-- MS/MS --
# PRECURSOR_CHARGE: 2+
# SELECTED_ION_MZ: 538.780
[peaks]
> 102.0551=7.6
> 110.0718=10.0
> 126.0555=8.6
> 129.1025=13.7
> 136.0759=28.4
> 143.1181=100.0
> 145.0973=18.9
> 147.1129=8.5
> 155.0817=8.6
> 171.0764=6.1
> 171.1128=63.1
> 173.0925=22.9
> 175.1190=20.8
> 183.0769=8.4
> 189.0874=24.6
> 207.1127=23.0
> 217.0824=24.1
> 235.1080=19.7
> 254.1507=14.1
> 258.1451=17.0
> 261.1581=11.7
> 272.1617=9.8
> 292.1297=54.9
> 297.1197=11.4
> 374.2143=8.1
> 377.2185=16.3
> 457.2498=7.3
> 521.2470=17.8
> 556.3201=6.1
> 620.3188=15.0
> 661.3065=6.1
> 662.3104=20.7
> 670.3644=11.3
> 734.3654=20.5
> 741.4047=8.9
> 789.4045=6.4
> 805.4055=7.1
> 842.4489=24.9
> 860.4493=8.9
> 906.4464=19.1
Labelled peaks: y1 +R = 175.12; y3 +AQ = 374.21; y4 +M(+15.99) = 521.25; y5 +V = 620.32; y6 +N = 734.37; y7 +A = 805.41; y8 +T = 906.45; b2 +AV = 171.11; b3 +T = 272.16; y4-CH4SO = 457.25; y5-CH4SO = 556.32; y6-CH4SO = 670.36; y7-CH4SO = 741.40; y8-CH4SO = 842.45; b3-H2O = 254.15; a2 = 143.12
Sequences that fit:
  AVTANVM(+15.99)AQR (prob. 0.99)
Calculated mass: 1075.5444 Da
Matched intensity: 48%
Bonds covered: 7 of 9
Source protein: scyllo-inositol 2-dehydrogenase (NADP(+)) IolW (iolW, O32223)
Organism: Bacillus subtilis
Neutral mass: 1075.545 Da

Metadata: The sample was prepared from Bacillus subtilis subsp. subtilis str. 168. Conditions of this sample: strain: 168. The proteins had been digested by trypsin. Data were collected on Q Exactive.